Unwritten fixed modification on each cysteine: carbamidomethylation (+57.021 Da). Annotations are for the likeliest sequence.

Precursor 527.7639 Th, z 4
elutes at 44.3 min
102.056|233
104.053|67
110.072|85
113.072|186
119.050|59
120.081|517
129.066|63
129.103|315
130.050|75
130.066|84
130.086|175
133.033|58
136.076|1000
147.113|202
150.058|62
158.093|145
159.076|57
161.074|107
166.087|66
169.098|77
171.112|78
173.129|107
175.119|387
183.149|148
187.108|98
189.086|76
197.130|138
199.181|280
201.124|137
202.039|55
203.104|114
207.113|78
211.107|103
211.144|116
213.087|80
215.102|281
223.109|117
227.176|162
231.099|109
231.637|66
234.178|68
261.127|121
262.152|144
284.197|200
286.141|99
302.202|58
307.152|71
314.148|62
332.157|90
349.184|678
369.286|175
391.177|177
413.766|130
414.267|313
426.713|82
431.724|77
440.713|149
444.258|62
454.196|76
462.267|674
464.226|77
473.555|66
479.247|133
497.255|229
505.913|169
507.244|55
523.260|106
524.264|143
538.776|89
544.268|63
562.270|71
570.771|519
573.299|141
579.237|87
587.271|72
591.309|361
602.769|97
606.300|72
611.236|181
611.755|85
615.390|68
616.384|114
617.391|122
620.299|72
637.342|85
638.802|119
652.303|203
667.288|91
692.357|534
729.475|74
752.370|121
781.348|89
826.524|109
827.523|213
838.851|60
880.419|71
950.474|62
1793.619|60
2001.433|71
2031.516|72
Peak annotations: 136.076 (imm Y) | 349.184 (y3) | 462.267 (y4) | 692.357 (y6) | 570.771 (b10(2+)) | 175.119 (y1) | 591.309 (y5) | 215.102 (b2) | 102.056 (imm E) | 497.255 (b9(2+)) | 652.303 (b11(2+)) | 391.177 (b7(2+)) | 440.713 (b8(2+)) | 158.093 (y1-NH3) | 262.152 (y2) | 573.299 (y5-H2O) | 201.124 (int(LS)) | 261.127 (int(LM(ox))) | 203.104 (int(TE-CO)) | 231.099 (int(TE)) | 173.129 (int(LS-CO)) | 523.260 (precursor-H2O(4+)) | 286.141 (b3) | 187.108 (a2) | 332.157 (y3-NH3) | 781.348 (b7) | 110.072 (imm H) | 213.087 (int(TE-H2O)) | 606.300 (y10-NH3(2+)) | 880.419 (b8) | 104.053 (imm M) | 231.637 (y4(2+)) | 444.258 (y4-H2O) | 507.244 (int(YLTE))
Proposed peptide: VDAKDDHVLM(ox)YLTELSSR
ID confidence: 0.99
Molecular formula: C90H146N24O32S
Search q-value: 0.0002
Organism: Salmo salar
Observed mass: 2107.026 Da
Residues whose order the peaks leave open: V1-D2, K4-H7

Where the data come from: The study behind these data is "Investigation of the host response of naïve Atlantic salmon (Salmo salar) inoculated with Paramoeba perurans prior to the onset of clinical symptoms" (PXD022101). Sample origin: Salmo salar. Experimental condition: material: blood serum. Proteins were digested with trypsin. For these measurements the instrument was Q Exactive and fragmentation was done by HCD.